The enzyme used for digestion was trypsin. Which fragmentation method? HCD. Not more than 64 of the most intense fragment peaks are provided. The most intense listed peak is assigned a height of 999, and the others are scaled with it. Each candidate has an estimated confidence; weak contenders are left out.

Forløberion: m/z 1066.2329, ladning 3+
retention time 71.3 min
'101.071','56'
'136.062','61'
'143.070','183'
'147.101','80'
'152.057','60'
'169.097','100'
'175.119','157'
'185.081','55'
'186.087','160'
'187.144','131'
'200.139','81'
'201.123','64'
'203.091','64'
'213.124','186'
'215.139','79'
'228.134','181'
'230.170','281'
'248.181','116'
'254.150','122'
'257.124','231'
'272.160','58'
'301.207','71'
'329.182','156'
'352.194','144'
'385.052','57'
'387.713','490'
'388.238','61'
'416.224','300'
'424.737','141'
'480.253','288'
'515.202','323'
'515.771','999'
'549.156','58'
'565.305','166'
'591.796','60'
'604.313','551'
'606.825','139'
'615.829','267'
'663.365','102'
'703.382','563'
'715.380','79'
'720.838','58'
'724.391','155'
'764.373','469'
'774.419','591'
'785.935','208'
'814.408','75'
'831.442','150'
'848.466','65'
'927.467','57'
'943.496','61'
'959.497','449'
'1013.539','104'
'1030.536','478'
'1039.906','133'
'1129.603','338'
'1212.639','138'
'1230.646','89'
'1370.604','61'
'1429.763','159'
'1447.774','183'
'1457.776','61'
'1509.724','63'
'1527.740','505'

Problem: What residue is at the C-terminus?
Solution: R = arginine.

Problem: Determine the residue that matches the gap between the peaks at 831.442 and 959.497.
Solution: Delta = 128.055; match: glutamine (Q) (residue mass 128.059).

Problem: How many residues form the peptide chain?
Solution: 25 amino acid residues.

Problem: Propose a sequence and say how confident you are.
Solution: [TMT6plex]-ASTDVAGQAVTINLVPTEEQAK[TMT6plex]PY[Phospho]R (prob. 0.99)

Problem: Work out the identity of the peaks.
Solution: b6 = 774.419 | b5 = 703.382 | b4 = 604.313 | y10 = 1527.740 | b9 = 1030.536 | y10^2+ = 764.373 | b8 = 959.497 | b10 = 1129.603 | y3 = 515.202 | tag ion = 230.170 | int(AGQ) = 257.124 | int(IN) = 228.134 | int(GQ) = 186.087 | y1 = 175.119 | int(TIN) = 329.182 | b7 = 831.442 | b11-18 = 1212.639 | int(TI-28) = 187.144 | int(AVT-18) = 254.150 | b11 = 1230.646 | int(IN-28) = 200.139 | int(TI) = 215.139 | b1 = 301.207 | int(VT) = 201.123 | y10-18 = 1509.724 | b13 = 1457.776 | b2 = 388.238 | y5 = 943.496 | y7-18^2+ = 591.796 | int(AVT) = 272.160 | y13^2+ = 927.467 | Imm-Q = 101.071

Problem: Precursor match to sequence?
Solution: The theoretical m/z is 1066.2267, which gives an error of +5.8 ppm.

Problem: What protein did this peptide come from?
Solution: Inactive tyrosine-protein kinase PEAK1 (PEAK1, Q9H792), residues 439 to 463.

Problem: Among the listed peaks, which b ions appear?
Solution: b1, b2, b4, b5, b6, b7, b8, b9, b10, b11 and b13.

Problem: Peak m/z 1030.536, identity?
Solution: m/z 1030.536, ion b9, the first 9 residues (ASTDVAGQA), charge 1+.